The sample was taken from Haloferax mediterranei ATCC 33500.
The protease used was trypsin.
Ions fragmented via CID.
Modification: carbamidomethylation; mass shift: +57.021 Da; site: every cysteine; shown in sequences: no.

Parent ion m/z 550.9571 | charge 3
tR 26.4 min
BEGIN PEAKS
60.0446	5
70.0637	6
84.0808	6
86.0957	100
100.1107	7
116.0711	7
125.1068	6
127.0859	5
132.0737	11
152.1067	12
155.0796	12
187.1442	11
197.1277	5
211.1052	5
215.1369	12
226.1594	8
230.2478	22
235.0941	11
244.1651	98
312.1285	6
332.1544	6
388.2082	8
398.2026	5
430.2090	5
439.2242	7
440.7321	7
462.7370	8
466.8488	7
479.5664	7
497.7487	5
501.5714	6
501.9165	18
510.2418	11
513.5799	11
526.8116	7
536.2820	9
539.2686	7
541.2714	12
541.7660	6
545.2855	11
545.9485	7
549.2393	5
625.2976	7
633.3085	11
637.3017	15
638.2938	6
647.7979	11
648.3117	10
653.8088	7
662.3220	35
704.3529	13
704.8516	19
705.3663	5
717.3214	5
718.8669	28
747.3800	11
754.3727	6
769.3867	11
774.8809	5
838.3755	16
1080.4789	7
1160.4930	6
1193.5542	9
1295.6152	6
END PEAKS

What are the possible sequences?
LTINQSNPGPNRDPK (firm)

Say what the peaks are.
244.1651 y2, 440.7321 y8++, 497.7487 y9++, 541.2714 y10++, 662.3220 y12++, 718.8669 y13++, 769.3867 y14++, 215.1369 b2, 704.3529 b13++, 653.8088 y12-NH3++, 197.1277 b2-H2O, 754.3727 b7-NH3, 187.1442 a2, 545.2855 p-NH3+++, 127.0859 int(PG-CO), 155.0796 int(PG), 637.3017 int(PGPNRD), 60.0446 imm S, 70.0637 imm P, 84.0808 imm K-NH3, 86.0957 imm L/I, 704.8516 b13++ iso1

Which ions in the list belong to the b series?
b2 and b13.

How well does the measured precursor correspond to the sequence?
Using the theoretical m/z of 550.9568, one obtains an error of +0.6 ppm.